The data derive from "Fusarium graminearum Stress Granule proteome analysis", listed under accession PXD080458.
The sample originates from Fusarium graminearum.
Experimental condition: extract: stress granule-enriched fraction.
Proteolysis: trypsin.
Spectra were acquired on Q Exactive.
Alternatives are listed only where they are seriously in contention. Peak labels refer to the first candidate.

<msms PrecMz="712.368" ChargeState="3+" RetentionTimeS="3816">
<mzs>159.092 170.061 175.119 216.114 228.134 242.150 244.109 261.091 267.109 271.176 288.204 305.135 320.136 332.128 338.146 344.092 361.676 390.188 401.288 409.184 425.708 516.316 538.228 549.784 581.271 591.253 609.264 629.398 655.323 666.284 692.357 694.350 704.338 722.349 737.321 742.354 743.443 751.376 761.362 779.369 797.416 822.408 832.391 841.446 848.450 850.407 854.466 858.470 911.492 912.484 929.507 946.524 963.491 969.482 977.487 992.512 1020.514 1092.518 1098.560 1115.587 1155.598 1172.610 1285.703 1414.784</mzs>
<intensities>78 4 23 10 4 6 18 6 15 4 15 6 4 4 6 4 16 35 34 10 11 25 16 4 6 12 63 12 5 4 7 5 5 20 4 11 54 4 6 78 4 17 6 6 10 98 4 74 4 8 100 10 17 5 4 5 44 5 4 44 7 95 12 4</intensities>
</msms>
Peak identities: 159.09 Imm-W; 175.12 y1; 216.11 int. GW-CO; 228.13 int. NL; 242.15 int. ALG; 244.11 int. GW; 267.11 b2; 271.18 y2-NH3; 288.20 y2; 305.14 b6^2+; 320.14 b3-H2O; 338.15 b3; 361.68 b7^2+; 390.19 b8^2+; 401.29 y3; 409.18 b4; 425.71 b9^2+; 516.32 y4; 538.23 b5; 549.78 y9-NH3^2+; 581.27 a6; 591.25 b6-H2O; 609.26 b6; 629.40 y5; 694.35 a7; 704.34 b7-H2O; 722.35 b7; 743.44 y6; 751.38 a8; 761.36 b8-H2O; 779.37 b8; 822.41 a9; 832.39 b9-H2O; 841.45 y7-NH3; 850.41 b9; 858.47 y7; 911.49 y8-H2O; 912.48 y8-NH3; 929.51 y8; 963.49 b10; 992.51 a11; 1020.51 b11; 1098.56 y9-NH3; 1115.59 y9; 1172.61 y10; 1285.70 y11
Leading candidate: HEAAEALGALGWADNLDILR (99%)
Formula: C94H147N27O30
Matched intensity: 92%
Backbone bonds with an ion: 18 of 19
From protein: Deoxyhypusine hydroxylase (LIA1, Q4HZ35)
Observed mass: 2134.082 Da